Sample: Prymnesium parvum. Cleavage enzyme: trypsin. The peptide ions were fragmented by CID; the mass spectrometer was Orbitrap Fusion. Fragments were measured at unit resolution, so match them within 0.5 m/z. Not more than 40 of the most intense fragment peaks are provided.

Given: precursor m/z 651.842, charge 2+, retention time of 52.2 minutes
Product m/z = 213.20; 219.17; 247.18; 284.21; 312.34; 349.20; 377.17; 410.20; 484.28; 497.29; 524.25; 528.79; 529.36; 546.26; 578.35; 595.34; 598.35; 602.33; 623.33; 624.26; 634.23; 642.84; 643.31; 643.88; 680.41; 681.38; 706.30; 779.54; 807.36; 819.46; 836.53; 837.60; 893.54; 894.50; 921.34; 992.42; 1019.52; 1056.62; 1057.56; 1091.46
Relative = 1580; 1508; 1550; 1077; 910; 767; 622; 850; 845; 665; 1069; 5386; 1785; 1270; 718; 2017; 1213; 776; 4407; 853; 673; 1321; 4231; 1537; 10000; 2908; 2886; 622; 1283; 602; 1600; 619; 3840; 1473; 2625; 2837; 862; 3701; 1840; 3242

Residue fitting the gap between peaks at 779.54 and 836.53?
Gap of 56.99 observed, consistent with residue mass 57.02 for glycine (G).

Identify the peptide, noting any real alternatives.
VFYGGVPVAEHK
Chance of being right: 0.99

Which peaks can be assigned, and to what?
284.21 y2; 484.28 y4; 680.41 y6; 779.54 y7; 836.53 y8; 893.54 y9; 1056.62 y10; 528.79 y10^2; 602.33 y11^2; 247.18 b2; 410.20 b3; 524.25 b5; 623.33 b6; 1019.52 b10; 219.17 a2; 595.34 a6; 643.31 precursor-H2O^2; 624.26 b6+i; 681.38 y6+i; 837.60 y8+i; 894.50 y9+i; 1057.56 y10+i

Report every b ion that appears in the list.
b2, b3, b5, b6 and b10.

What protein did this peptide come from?
RNA helicase (AB1Y20_005435, A0AB34J456), residues 142 to 153.

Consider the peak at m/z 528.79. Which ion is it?
m/z 528.79 corresponds to y10^2, i.e. the last 10 residues (YGGVPVAEHK), charge 2+.